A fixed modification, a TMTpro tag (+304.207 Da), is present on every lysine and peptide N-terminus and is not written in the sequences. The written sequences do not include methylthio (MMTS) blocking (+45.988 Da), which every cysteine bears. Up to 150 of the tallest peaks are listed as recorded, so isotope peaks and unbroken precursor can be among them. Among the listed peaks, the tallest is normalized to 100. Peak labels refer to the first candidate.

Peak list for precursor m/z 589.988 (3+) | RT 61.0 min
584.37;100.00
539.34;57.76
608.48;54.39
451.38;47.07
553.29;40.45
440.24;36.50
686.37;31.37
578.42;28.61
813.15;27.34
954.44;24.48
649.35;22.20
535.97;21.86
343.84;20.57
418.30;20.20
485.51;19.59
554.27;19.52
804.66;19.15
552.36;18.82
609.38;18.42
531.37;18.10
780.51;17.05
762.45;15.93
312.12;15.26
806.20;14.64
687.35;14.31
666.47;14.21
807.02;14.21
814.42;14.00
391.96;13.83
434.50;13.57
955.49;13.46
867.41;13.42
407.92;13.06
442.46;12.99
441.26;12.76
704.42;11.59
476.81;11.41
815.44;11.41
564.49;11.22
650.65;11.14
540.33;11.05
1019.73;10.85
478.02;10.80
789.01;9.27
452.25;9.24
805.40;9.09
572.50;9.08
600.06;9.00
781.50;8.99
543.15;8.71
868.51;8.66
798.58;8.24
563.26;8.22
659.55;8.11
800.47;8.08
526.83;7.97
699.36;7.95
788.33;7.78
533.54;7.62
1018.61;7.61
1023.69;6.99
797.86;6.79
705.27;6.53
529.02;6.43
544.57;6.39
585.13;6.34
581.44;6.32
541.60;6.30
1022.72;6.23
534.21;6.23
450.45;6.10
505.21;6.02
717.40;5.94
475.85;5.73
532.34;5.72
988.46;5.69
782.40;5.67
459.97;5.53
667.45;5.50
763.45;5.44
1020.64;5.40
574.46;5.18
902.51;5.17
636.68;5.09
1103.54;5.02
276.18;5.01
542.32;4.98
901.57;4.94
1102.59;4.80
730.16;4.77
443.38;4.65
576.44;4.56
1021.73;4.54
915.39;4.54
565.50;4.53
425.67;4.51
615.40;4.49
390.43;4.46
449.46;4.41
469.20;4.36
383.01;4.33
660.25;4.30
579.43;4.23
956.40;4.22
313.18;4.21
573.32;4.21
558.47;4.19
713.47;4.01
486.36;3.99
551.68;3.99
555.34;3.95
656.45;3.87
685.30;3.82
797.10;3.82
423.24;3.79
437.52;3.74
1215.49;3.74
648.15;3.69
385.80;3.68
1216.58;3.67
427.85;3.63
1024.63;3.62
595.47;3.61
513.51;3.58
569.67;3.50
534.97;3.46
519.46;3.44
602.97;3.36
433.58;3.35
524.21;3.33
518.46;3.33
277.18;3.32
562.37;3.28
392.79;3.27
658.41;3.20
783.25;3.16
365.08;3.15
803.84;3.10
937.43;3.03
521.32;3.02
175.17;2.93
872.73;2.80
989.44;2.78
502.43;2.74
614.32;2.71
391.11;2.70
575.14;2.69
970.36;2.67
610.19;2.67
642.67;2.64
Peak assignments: 584.37 = precursor-H2O 3+ | 539.34 = b2 | 608.48 = b8 2+ | 451.38 = b5 2+ | 553.29 = y4 | 440.24 = y3 | 686.37 = b3 | 954.44 = y8 | 649.35 = y5-NH3 | 554.27 = y4 isotope | 780.51 = y6 | 312.12 = y2 | 687.35 = b3 isotope | 666.47 = y5 | 814.42 = b4 | 434.50 = y7 2+ | 955.49 = y8 isotope | 867.41 = y7 | 441.26 = y3 isotope | 540.33 = b2 isotope | 781.50 = y6 isotope | 868.51 = y7 isotope | 988.46 = b6 | 667.45 = y5 isotope | 1102.59 = b7 | 658.41 = a3 | 521.32 = b2-H2O | 175.17 = y1 | 989.44 = b6 isotope
Match: SFFQSSNLIQHR (0.99)
Formula: C73[13C]7H123N21[15N]2O22 | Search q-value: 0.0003 | Observed mass: 1766.942 Da

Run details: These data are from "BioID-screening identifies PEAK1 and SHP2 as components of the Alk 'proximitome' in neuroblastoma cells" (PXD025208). The sample was sourced from Homo sapiens. The study used BioID proximity labelling to identify proteins near the receptor tyrosine kinase ALK in neuroblastoma cells. Cells expressing inducible ALK-BirA* fusions were stimulated with ALKAL ligands with or without the ALK inhibitor lorlatinib. Biotinylated proteins were pulled down and quantified by TMT multiplexing. Recorded for this sample: strain: neuroblastoma cell line expressing inducible ALK-BirA*; material: cells; extract: streptavidin pull-down of biotinylated proteins. The peptides come from proteins digested with trypsin. How were the spectra acquired? On Orbitrap Fusion Lumos, using CID. Expect fragment mass errors of up to 0.5 m/z.